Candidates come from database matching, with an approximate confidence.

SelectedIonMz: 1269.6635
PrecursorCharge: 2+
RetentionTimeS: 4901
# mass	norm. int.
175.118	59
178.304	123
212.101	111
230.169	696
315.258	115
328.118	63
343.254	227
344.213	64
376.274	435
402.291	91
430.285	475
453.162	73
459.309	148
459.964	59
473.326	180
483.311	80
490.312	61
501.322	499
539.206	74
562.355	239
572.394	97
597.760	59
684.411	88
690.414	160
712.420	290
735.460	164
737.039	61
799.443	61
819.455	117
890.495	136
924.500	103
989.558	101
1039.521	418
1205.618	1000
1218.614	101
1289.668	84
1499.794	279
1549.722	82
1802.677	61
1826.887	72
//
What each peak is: 212.10 -> PN internal; 230.17 -> intact tag; 315.26 -> a1; 343.25 -> b1; 376.27 -> y1; 402.29 -> a2; 430.29 -> b2; 473.33 -> a3; 483.31 -> b3-H2O; 501.32 -> b3; 539.21 -> PNPDD internal; 562.36 -> y2; 690.41 -> y3; 712.42 -> b5; 819.46 -> y4; 890.50 -> y5; 924.50 -> b7; 989.56 -> y6; 1039.52 -> b8; 1218.61 -> y8; 1289.67 -> y9; 1499.79 -> y11; 1826.89 -> y14
Sequence: (+229.16)-LSAPNPDDPLANDVAEQWK(+229.16) (0.99)
Modified residues: a TMT 6/10/11-plex tag on the N-terminus and a TMT 6/10/11-plex tag on K19
Calculated mass: 2537.3168 Da
Precursor error: -1.7 ppm
Share of listed intensity explained: 69%
Cleavages seen: 14 of 18
Termini: one end was not made by the enzyme
Residues whose order the peaks leave open: P4-N5, P6-D7, P9-L10, N12-D13

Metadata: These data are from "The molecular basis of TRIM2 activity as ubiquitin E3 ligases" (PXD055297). Organisms in this study: Homo sapiens and Mus musculus. Sample details: method: TMT isobaric labelling, high pH reversed-phase fractionation, nanoLC-MS/MS DDA; fraction: fraction 11. enzyme=trypsin. Ions fragmented via HCD.